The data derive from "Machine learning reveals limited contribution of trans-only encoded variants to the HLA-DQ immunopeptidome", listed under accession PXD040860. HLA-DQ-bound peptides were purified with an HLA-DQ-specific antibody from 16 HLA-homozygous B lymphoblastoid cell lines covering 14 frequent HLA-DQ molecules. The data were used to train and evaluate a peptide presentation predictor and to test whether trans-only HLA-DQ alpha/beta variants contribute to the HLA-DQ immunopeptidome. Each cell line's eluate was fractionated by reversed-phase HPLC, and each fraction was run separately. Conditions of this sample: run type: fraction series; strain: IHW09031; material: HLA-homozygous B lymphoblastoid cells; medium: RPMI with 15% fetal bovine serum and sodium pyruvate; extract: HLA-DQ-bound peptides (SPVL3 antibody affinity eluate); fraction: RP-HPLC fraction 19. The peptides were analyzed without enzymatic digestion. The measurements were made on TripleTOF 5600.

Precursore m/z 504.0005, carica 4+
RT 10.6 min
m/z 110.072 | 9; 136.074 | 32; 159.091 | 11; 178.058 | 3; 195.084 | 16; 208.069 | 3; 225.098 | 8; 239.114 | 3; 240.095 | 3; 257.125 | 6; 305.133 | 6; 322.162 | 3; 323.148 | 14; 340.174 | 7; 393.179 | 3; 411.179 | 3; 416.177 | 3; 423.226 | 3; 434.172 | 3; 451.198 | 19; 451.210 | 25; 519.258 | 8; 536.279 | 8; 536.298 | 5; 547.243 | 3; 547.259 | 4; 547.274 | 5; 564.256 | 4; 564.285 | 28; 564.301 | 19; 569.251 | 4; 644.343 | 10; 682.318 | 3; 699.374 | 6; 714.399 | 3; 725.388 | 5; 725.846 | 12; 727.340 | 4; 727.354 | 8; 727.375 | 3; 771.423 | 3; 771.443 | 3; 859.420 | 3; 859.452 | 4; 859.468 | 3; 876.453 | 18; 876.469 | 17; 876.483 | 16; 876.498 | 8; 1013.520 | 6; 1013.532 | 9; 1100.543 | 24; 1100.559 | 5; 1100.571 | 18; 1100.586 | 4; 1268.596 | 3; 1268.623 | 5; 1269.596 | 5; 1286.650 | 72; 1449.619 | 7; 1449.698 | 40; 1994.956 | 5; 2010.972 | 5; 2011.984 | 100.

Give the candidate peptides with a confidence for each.
GHQQLYWSHPRKFGQGS, very strong

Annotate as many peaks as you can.
110.072 (immonium H), 136.074 (immonium Y), 159.091 (immonium W), 195.084 (b(2)), 225.098 (internal SH), 257.125 (internal QQ), 305.133 (b(3)-H2O), 323.148 (b(3)), 411.179 (internal WSH), 434.172 (b(4)-NH3), 451.210 (b(4)), 536.298 (a(5)), 547.259 (b(5)-NH3), 564.285 (b(5)), 569.251 (b(9)^2), 714.399 (internal PRKFGQ), 727.354 (b(6)), 859.452 (y(8)-NH3), 876.469 (y(8)), 1013.532 (y(9)), 1100.559 (y(10)), 1268.623 (y(11)-H2O), 1269.596 (y(11)-NH3), 1286.650 (y(11)), 1449.698 (y(12))